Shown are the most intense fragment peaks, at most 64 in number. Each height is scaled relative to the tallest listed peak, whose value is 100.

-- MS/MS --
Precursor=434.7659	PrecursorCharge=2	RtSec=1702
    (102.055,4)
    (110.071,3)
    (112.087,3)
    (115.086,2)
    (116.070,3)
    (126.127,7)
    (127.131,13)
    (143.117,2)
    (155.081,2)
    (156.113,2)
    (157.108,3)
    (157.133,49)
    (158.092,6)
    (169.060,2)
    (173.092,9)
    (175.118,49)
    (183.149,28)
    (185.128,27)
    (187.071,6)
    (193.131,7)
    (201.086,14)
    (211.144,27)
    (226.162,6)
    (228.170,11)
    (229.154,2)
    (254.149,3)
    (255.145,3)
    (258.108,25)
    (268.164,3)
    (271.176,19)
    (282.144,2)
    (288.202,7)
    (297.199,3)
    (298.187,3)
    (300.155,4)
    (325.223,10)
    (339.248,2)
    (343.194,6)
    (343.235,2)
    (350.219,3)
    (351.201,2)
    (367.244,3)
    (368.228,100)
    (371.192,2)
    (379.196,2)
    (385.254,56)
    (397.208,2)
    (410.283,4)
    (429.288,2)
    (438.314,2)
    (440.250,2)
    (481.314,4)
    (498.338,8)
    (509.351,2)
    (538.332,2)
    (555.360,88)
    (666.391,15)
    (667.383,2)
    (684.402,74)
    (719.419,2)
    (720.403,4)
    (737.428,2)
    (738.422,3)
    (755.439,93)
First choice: IAEGLPLR, 0.99
Modified residues: none; Chemical formula: C39H69N11O11; Calculated mass: 867.5178 Da; Share of listed intensity explained: 86%; Cleavages seen: 7 of 7; From protein: Biotin-dependent acyl-coenzyme A carboxylase alpha3 subunit (KCV87_23990, A0AA45L456); Position in protein: 316-323; Observed mass: 867.517 Da
Annotation: y3-NH3 at 368.228, y7 at 755.439, y5 at 555.360, y6 at 684.402, y3 at 385.254, a2 at 157.133, y1 at 175.118, int LP-CO at 183.149, int LP at 211.144, b2 at 185.128, int AEG at 258.108, y2-NH3 at 271.176, y6-H2O at 666.391, int AE at 201.086, int AE-CO at 173.092, y4 at 498.338, y2 at 288.202, y1-NH3 at 158.092, a4 at 343.194, int EG at 187.071, immonium E at 102.055, int EGL at 300.155, y4-NH3 at 481.314, y3-H2O at 367.244, int GLP at 268.164, immonium R-NH3 at 112.087, y1-H2O at 157.108, int EG-H2O at 169.060, y5-NH3 at 538.332, int EGL-H2O at 282.144, y7-H2O at 737.428, b4 at 371.192, int EGLP at 397.208

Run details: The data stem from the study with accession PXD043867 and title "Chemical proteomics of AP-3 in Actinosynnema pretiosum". Organism: Actinosynnema pretiosum. Recorded for this sample: strain: ATCC 31280; material: mycelium cell lysate; genotype: wild type; extract: photoaffinity probe pull-down, streptavidin enrichment; tmt mix: dead-YNE control probe (126) and QG-YNE AP-3 probe (127). The digest was prepared with trypsin. Instrument: Orbitrap Fusion Lumos, HCD.